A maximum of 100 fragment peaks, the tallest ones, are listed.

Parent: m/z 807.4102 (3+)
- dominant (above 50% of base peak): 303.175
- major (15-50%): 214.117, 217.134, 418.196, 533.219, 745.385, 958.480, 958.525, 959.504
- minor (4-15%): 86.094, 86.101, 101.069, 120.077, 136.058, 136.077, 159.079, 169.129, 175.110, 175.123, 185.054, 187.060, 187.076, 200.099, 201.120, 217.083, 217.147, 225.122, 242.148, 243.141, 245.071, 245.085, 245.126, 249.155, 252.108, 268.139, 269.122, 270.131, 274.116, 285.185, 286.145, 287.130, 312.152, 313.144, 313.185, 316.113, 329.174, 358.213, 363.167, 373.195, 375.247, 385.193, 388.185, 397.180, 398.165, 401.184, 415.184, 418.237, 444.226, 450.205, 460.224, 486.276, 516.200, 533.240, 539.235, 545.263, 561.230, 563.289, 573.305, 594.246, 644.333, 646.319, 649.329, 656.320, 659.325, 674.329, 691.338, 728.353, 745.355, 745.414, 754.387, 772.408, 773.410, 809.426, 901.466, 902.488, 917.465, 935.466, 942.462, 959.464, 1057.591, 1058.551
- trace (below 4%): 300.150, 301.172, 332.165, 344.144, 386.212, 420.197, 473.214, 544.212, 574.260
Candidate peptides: {"LMLQSAQYIADEVGGVVLDDQR": "99%"}
Elemental formula: C104H170N28O36S; Theoretical neutral mass: 2419.2053 Da; Precursor mass error: +1.4 ppm; Explained intensity: 44%; Order taken from the database: L1-L3, I9-V13, G15-V16, Q21-R22
Assigned peaks:
* 303.175 = y_2
* 745.385 = y_6
* 418.196 = y_3
* 217.134 = a_2
* 958.480 = y_9
* 214.117 = internal-VGG
* 935.466 = b_8
* 86.094 = Imm-L/I
* 646.319 = y_5
* 901.466 = y_8
* 415.184 = internal-ADEV
* 460.224 = internal-MLQS
* 136.077 = Imm-Y
* 358.213 = b_3
* 373.195 = y_6^2
* 401.184 = y_3-17
* 363.167 = internal-AQY
* 533.240 = y_4
* 516.200 = y_4-17
* 486.276 = b_4
* 959.464 = y_18-17^2
* 316.113 = internal-ADE
* 313.185 = internal-VGGV
* 573.305 = b_5
* 728.353 = y_6-17
* 644.333 = b_6
* 754.387 = b_7-18
* 772.408 = b_7
* 917.465 = b_8-18
* 344.144 = internal-DEV

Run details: Biological source: Klebsiella pneumoniae. Conditions of this sample: extract: phosphopeptide enrichment. Digestion enzyme: trypsin. Acquisition instrument: TripleTOF 5600.